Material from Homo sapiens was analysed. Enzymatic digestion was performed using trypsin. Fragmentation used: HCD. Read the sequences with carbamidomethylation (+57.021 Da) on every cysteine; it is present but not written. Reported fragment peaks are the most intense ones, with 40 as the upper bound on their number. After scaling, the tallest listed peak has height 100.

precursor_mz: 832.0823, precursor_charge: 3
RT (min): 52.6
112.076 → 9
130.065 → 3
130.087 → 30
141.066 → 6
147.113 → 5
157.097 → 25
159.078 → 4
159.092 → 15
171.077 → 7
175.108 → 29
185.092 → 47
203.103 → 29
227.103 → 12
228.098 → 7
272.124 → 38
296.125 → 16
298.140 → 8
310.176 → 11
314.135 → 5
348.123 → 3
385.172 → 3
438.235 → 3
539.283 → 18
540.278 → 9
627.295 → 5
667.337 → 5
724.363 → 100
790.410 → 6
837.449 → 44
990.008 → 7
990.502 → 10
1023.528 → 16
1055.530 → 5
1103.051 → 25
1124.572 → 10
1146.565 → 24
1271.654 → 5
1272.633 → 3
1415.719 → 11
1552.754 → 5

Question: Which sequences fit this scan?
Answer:
1. TTSPEALEIHGSFTWLGQTQYK (confidence 99%)

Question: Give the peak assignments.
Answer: 130.087: y(1)-NH3, 147.113: y(1), 159.092: imm W, 175.108: a(2), 185.092: b(2)-H2O, 203.103: b(2), 227.103: int PE, 272.124: b(3)-H2O, 296.125: int SPE-H2O, 298.140: int PEA, 310.176: y(2), 314.135: int SPE, 385.172: int SPEA, 438.235: y(3), 539.283: y(4), 540.278: b(10)++, 667.337: y(5), 724.363: y(6), 837.449: y(7), 990.008: y(17)++, 990.502: y(17)++ 13C, 1023.528: y(8), 1103.051: y(19)++, 1124.572: y(9), 1146.565: y(20)++, 1271.654: y(10), 1552.754: y(13)

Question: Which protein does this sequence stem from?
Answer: Trafficking protein particle complex subunit 8 (TRAPPC8, Q9Y2L5), residues 1356 to 1377.